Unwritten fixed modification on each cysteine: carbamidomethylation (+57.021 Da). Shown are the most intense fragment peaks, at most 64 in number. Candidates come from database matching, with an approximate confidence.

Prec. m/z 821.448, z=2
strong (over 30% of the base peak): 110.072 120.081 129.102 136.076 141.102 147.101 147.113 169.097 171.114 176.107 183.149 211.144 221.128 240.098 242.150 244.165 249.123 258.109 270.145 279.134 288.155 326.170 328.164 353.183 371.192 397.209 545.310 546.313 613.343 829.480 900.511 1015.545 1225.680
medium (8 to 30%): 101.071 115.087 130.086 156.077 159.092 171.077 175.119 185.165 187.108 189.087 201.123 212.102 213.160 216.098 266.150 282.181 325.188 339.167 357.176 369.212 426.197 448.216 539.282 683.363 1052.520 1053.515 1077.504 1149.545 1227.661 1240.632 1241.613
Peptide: FTPAPIDAPTSANLVK
Reliability: 0.90
Other candidates: none
Calculated monoisotopic mass: 1640.8774 Da | Intensity explained: 36% | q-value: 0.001 | Observed mass: 1640.881 Da
Ion assignments: 270.145 (internal-TPA), 829.480 (y8), 613.343 (y12++), 1015.545 (y10), 1225.680 (y12), 326.170 (internal-PID), 129.102 (y1-H2O), 120.081 (immonium F), 147.113 (y1), 221.128 (a2), 900.511 (y9), 397.209 (internal-APID), 328.164 (b3-H2O), 249.123 (b2), 130.086 (y1-NH3), 282.181 (internal-API), 266.150 (internal-PAP), 357.176 (internal-APTS)

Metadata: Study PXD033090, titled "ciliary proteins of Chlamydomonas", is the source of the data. Species: Chlamydomonas reinhardtii. Sample details: strain: 21gr (CC-1690, mt+); genotype: wild type; material: cilia. Protease: trypsin. How were the spectra acquired? On Q Exactive HF, using HCD.